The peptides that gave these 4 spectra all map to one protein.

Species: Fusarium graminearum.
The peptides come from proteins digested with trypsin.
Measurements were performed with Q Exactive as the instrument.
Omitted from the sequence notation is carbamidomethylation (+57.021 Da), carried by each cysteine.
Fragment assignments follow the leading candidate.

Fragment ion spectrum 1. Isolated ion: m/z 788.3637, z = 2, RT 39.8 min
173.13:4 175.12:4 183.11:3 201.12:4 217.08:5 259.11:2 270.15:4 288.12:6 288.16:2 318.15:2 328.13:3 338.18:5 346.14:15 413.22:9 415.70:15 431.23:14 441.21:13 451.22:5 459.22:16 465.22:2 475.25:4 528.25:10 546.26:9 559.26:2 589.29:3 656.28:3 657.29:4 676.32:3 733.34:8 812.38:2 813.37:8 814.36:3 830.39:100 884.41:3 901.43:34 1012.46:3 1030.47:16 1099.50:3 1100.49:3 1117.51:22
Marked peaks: y(1) +R = 175.12, y(2) +Y = 338.18, y(3) +H = 475.25, y(4) +N = 589.29, y(5) +S = 676.32, y(6) +G = 733.34, y(7) +P = 830.39, y(7)(2+) = 415.70, y(8) +A = 901.43, y(8)(2+) = 451.22, y(9) +E = 1030.47, y(10) +S = 1117.51, y(10)(2+) = 559.26, b(2) +[-17.0265]-QF = 259.11, b(3) +S = 346.14, b(4) +L = 459.22, b(5) +S = 546.26, y(7)-18 = 812.38, y(7)-17 = 813.37, y(8)-17 = 884.41, y(9)-18 = 1012.46, y(10)-18 = 1099.50, y(10)-17 = 1100.49, b(3)-18 = 328.13, b(4)-18 = 441.21, b(5)-18 = 528.25, b(6)-18 = 657.29, a(3) = 318.15, a(4) = 431.23, internal SL-28 = 173.13, internal SL-18 = 183.11, internal SL = 201.12, internal SE = 217.08, internal SLS-18 = 270.15, internal SEA = 288.12, internal SLS = 288.16, internal PGSNHY = 656.28
First choice: [-17.0265]-QFSLSEAPGSNHYR
Est. probability: 99%

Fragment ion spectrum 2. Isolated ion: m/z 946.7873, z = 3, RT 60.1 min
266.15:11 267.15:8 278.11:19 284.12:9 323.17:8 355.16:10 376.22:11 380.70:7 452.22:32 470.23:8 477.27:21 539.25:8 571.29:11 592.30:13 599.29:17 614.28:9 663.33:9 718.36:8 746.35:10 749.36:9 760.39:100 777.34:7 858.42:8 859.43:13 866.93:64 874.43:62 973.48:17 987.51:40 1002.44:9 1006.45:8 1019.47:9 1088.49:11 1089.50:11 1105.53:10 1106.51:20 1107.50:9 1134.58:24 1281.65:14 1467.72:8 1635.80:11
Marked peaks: y(4) = 376.22, y(5) +T = 477.27, y(6) +D = 592.30, y(7) +A = 663.33, y(8) +P = 760.39, y(8)(2+) = 380.70, y(9) +N = 874.43, y(10) +L = 987.51, y(11) +F = 1134.58, y(12) +F = 1281.65, y(14) +GE = 1467.72, y(16) +PA = 1635.80, y(17)(2+) +P = 866.93, b(2) +YN = 278.11, b(7) = 777.34, b(9) +EL = 1019.47, b(10) +S = 1106.51, y(17)-17(2+) = 858.42, b(9)-17 = 1002.44, b(10)-18 = 1088.49, internal PPA = 266.15, internal PAD = 284.12, internal PPAG = 323.17, internal PAGE = 355.16, internal PPAGE = 452.22, internal PPAGEF = 599.29, b(10)-18 isotope = 1089.50
First choice: YNVGDEVELSPPAGEFFLNPADTSAAK
Est. probability: 99%

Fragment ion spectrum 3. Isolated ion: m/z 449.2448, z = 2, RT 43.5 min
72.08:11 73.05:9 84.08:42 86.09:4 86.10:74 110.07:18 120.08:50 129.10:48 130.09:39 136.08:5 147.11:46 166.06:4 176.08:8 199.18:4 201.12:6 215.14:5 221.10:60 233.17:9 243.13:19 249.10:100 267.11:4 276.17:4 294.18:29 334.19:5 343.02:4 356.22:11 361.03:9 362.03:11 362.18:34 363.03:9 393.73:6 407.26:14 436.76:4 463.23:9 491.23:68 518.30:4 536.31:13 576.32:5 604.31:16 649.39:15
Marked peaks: y(1) +K = 147.11, y(2) +F = 294.18, y(3) +L = 407.26, y(4) +E = 536.31, y(5) +L = 649.39, y(6)(2+) +H = 393.73, b(2) +[-17.0265]-QH = 249.10, b(3) +L = 362.18, b(4) +E = 491.23, b(5) +L = 604.31, y(1)-18 = 129.10, y(1)-17 = 130.09, y(2)-18 = 276.17, a(2) = 221.10, a(3) = 334.19, a(4) = 463.23, a(5) = 576.32, internal LE-28 = 215.14, internal LE = 243.13, internal LEL = 356.22, K-17 immonium = 84.08, L/I immonium = 86.10, H immonium = 110.07, F immonium = 120.08
First choice: [-17.0265]-QHLELFK
Est. probability: 99%

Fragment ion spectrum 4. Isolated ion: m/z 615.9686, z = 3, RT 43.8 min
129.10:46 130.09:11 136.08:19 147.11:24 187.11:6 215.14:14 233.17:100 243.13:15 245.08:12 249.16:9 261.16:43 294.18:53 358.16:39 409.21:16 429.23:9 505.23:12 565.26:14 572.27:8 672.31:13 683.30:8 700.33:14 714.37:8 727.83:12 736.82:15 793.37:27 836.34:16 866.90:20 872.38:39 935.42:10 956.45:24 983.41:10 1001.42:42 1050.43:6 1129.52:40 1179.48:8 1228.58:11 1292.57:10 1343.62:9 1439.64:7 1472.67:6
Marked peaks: y(1) +K = 147.11, y(2) +F = 294.18, y(3) +D = 409.21, y(4) +Y = 572.27, y(5) +Q = 700.33, y(7) +GD = 872.38, y(8) +E = 1001.42, y(9) +K = 1129.52, y(9)(2+) = 565.26, y(10) +V = 1228.58, y(11) +D = 1343.62, y(11)(2+) = 672.31, y(12) +E = 1472.67, y(13)(2+) +L = 793.37, y(14)(2+) +F = 866.90, b(2) +IF = 261.16, y(1)-18 = 129.10, y(1)-17 = 130.09, y(5)-17 = 683.30, y(8)-18 = 983.41, y(12)-18(2+) = 727.83, a(2) = 233.17, internal LE-28 = 215.14, internal LE = 243.13, internal ED = 245.08, internal LED = 358.16, internal FLED = 505.23, Y immonium = 136.08
First choice: IFLEDVKEGDQYDFK
Est. probability: 99%

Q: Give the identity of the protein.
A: nitric oxide dioxygenase (FUG_LOCUS72955, A0A2H3GE14, Gibberella zeae).

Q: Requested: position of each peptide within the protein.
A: QFSLSEAPGSNHYR (205-218), YNVGDEVELSPPAGEFFLNPADTSAAK (252-278), IFLEDVKEGDQYDFK (342-356), QHLELFK (405-411).

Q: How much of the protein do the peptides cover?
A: Sequence coverage: 63/415 residues, 15%.